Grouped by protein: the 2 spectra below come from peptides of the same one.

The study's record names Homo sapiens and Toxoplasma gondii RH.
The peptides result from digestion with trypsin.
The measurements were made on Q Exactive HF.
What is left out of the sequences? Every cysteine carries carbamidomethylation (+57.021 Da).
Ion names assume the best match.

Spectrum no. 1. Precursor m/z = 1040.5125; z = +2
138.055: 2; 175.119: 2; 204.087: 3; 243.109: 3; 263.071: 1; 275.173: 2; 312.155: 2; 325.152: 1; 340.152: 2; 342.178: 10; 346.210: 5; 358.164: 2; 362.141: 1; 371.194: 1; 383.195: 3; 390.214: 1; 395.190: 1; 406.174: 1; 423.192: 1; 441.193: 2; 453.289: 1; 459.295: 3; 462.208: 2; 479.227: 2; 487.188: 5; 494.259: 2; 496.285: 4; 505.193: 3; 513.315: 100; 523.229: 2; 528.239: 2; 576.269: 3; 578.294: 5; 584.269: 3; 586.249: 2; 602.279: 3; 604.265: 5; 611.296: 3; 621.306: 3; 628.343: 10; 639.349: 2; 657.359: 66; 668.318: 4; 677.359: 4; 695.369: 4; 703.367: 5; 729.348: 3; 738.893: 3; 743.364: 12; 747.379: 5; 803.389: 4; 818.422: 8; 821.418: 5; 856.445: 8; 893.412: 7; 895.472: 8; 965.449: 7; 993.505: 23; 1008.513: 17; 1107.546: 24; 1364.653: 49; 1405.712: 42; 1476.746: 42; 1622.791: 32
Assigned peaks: 175.12 y1+; 513.32 y4+; 628.34 y5+; 743.36 y6+; 856.45 y7+; 993.51 y8+; 1107.55 y9+; 1405.71 y12+; 703.37 y12++; 1476.75 y13+; 738.89 y13++; 358.16 b3+; 505.19 b4+; 604.27 b5+; 496.29 y4-NH3+; 340.15 b3-H2O+; 487.19 b4-H2O+; 586.25 b5-H2O+; 576.27 a5+; 1008.51 precursor-CH4SO++; 243.11 int QN; 263.07 int DM(ox)
Sequence: ELDM(ox)VAGLQNHIDDPQLR
Estimated probability: 0.99

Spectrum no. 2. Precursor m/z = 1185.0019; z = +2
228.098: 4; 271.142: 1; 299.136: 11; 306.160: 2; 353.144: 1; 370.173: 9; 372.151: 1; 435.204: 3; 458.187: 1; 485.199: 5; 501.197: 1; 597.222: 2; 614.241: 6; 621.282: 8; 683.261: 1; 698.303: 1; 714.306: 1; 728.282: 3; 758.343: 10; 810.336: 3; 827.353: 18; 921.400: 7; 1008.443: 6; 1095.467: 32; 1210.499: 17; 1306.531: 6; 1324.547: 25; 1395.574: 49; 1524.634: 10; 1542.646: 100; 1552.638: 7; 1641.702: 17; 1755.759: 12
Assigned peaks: 306.16 y2+; 435.20 y3+; 621.28 y4+; 758.34 y5+; 921.40 y6+; 1008.44 y7+; 1095.47 y8+; 1210.50 y9+; 1324.55 y10+; 1395.57 y11+; 1542.65 y12+; 1641.70 y13+; 1755.76 y14+; 228.10 b2+; 299.14 b3+; 370.17 b4+; 485.20 b5+; 614.24 b6+; 728.28 b7+; 827.35 b8+; 1306.53 y10-H2O+; 1524.63 y12-H2O+; 353.14 b4-NH3+; 597.22 b6-NH3+; 810.34 b8-NH3+; 271.14 a3+; 372.15 int NAAD; 458.19 int DENV
Sequence: (ac)-ANAADENVFANDSSYHWEMR
Estimated probability: 0.99

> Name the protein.
Alpha-1,4 glucan phosphorylase (BN1205_094750, A0A125YFU7, Toxoplasma gondii).

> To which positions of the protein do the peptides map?
ANAADENVFANDSSYHWEMR (2-21), ELDMVAGLQNHIDDPQLR (562-579).

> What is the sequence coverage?
Together they cover 38 out of 913 residues (4%).